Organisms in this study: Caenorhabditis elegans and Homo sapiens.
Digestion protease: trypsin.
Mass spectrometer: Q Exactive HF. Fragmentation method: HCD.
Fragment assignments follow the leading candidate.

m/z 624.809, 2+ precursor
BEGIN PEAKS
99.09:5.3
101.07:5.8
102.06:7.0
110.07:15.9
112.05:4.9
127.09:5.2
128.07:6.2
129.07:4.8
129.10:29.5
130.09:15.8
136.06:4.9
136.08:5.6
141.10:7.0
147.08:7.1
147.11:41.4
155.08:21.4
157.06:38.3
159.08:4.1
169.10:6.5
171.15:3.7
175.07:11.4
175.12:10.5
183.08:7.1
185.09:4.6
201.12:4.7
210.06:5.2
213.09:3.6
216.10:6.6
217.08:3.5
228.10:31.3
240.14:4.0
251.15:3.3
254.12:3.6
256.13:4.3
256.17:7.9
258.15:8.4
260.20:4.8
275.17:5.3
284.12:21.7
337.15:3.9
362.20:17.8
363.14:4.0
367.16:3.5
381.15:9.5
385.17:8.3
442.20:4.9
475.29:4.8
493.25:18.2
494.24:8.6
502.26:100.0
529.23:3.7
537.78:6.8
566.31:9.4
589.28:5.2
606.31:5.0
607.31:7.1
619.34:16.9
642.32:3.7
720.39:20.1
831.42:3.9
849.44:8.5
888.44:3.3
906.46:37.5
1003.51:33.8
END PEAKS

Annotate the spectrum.
147.11: y1 +K; 275.17: y2 +Q; 362.20: y3 +S; 475.29: y4 +I; 619.34: y6 +GS; 720.39: y7 +T; 849.44: y8 +E; 906.46: y9 +G; 1003.51: y10 +P; 502.26: y10(2+); 537.78: y11(2+) +A; 175.07: b2 +SS; 529.23: b6; 129.10: y1-18; 130.09: y1-17; 258.15: y2-17; 831.42: y8-18; 888.44: y9-18; 493.25: y10-18(2+); 157.06: b2-18; 228.10: b3-18; 147.08: a2; 127.09: int(PG-28); 141.10: int(AP-28); 155.08: int(PG); 159.08: int(SA); 169.10: int(AP); 201.12: int(SI); 216.10: int(SQ); 256.13: int(SAP); 284.12: int(PGE); 385.17: int(PGET); 442.20: int(PGETG); 101.07: Imm-Q; 102.06: Imm-E

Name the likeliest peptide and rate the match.
#1 SSAPGETGSISQK [0.99]

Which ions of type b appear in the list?
b2 and b6.

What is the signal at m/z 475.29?
The ion observed at m/z 475.29 is y4. It represents the last 4 residues (ISQK), charge 1+.